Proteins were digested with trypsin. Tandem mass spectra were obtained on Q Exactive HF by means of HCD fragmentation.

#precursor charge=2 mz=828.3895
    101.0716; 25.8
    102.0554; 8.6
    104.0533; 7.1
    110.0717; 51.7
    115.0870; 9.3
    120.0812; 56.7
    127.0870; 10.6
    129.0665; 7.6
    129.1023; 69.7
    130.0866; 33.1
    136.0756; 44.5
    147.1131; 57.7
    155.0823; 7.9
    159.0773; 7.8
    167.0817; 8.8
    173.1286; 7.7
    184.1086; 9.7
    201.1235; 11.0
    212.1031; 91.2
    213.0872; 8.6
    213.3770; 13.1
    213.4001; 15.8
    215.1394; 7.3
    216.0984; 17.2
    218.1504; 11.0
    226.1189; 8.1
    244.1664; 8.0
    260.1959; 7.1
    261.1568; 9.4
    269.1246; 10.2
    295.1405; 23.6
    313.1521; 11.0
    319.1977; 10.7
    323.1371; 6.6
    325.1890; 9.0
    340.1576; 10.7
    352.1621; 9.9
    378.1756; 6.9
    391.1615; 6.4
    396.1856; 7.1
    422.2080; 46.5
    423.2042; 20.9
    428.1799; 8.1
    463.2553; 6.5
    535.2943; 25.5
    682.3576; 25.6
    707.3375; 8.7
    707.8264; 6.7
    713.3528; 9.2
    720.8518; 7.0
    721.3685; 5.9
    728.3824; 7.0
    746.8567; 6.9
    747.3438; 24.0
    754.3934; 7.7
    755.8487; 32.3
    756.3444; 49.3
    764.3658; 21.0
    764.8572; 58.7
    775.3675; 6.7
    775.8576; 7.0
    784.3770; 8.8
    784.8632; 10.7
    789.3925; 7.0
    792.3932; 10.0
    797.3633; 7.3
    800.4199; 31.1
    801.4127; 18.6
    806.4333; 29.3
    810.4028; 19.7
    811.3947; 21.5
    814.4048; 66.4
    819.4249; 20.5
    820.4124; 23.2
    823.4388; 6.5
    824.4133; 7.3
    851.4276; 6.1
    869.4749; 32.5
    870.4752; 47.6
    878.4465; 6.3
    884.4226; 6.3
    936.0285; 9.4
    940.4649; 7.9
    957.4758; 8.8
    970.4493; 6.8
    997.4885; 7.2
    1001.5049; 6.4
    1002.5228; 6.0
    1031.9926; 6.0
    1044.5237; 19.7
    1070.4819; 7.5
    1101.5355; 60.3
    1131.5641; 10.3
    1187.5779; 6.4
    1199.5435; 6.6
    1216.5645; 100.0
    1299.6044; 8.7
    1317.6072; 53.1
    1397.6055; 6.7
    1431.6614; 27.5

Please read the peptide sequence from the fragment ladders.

Since the precursor at m/z 828.3895 has charge 2+, its neutral mass is 1654.764 Da.

y series, read from the C-terminus, starting from water plus a proton (19.018):
y1 147.1131: +128.0953 = K
y2 218.1504: +71.0373 = A
y3 319.1977: +101.0473 = T
y4 422.2080: +103.0103 = C
y5 535.2943: +113.0863 = L/I
y6 682.3576: +147.0633 = F
y8 957.4758: +275.1182 = possibly F + Q, or K + M(+15.99) (order not shown)
y9 1044.5237: +87.0479 = S
y10 1101.5355: +57.0118 = G
Going from the last y ion to the whole peptide (MH+): 554.24 = an unresolved gap

b series, read from the N-terminus, beginning at a proton (1.007):
b? 129.0665: +128.0592 = possibly Q, or A + G (order not shown)
b? 226.1189: +97.0524 = P
b? 340.1576: +114.0387 = N

Between the cleavages of b 340.1576 and y 1101.5355, by the precursor mass: 215.09 = possibly N + T, or Q + S (order not shown)

These steps get as far as <gap 128.0592>PN<gap 215.09>GS<gap 275.1182>FLCTAK, leaving the gaps open. I and L are not distinguished.

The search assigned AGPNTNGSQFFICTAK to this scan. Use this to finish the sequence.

- AG: calculated 128.059, observed 128.0592
- TN: calculated 215.091, observed 215.09
- QF: calculated 275.127, observed 275.1182
Its calculated mass is 1654.777 Da, and the precursor gives 1654.764.

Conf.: probable
Fragment annotation:
a2	101.0716
Imm-F	120.0812
b2	129.0665
y1-H2O	129.1023
y1-NH3	130.0866
y1	147.1131
y2-NH3	201.1235
y2	218.1504
b3	226.1189
internal GPN	269.1246
internal PNT-H2O	295.1405
internal PNT	313.1521
y3	319.1977
b4-NH3	323.1371
b4	340.1576
y4	422.2080
b5-H2O	423.2042
y5	535.2943
y6	682.3576
y13-NH3 2+	707.3375
y14-NH3 2+	755.8487
y14-NH3 2+ isotope	756.3444
y14 2+	764.3658
y15-NH3 2+	784.3770
y8-NH3	940.4649
y8	957.4758
y9	1044.5237
y10	1101.5355
b12-H2O	1216.5645
y12-NH3	1299.6044